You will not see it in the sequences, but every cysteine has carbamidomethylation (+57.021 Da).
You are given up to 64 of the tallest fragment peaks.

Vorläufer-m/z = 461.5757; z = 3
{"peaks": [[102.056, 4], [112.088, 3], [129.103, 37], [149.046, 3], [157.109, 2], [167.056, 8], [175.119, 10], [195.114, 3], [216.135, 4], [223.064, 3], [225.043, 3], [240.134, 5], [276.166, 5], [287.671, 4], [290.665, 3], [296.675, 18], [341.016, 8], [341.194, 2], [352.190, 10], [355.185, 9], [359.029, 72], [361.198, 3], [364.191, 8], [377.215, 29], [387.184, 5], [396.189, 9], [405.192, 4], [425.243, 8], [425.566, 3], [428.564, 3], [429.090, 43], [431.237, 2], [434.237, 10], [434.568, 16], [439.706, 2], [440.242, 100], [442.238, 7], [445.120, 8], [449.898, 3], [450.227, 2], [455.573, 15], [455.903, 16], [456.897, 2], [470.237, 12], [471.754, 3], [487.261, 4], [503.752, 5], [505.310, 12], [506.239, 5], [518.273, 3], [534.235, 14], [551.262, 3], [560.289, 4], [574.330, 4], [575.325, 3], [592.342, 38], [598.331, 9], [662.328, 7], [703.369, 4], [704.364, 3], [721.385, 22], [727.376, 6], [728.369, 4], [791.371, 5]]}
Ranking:
- RTM[+15.9949]EKESKTTR (firm)
Formula: C54H99N19O21S | Error: +5.0 ppm | Explained intensity: 58% | Bond coverage: 8 of 10 | Source protein: Replication factor C subunit 4 (RFC4, P35249) | Organism: Homo sapiens | Measured neutral mass: 1381.705 Da | Order taken from the database: R1-M3
Marked peaks: 440.242 precursor-CH4SO+++ | 592.342 y5+ | 377.215 y3+ | 721.385 y6+ | 296.675 y5++ | 455.903 precursor-NH3+++ | 455.573 precursor-H2O+++ | 534.235 b4+ | 505.310 y4+ | 470.237 b4-CH4SO+ | 175.119 y1+ | 352.190 y6-H2O++ | 598.331 b5-CH4SO+ | 396.189 b6++ | 425.243 y7++ | 662.328 b5+ | 727.376 b6-CH4SO+ | 276.166 y2+ | 387.184 b3-H2O+ | 503.752 b8++ | 506.239 a4+ | 791.371 b6+ | 405.192 b3+ | 102.056 E immonium | 287.671 y5-H2O++ | 574.330 y5-H2O+ | 703.369 y6-H2O+ | 704.364 y6-NH3+ | 112.088 R-NH3 immonium | 361.198 y6++ | 439.706 b7++ | 157.109 y1-H2O+ | 341.194 b3-CH4SO+

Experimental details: The biological material was derived from Homo sapiens. The peptide ions were fragmented by HCD.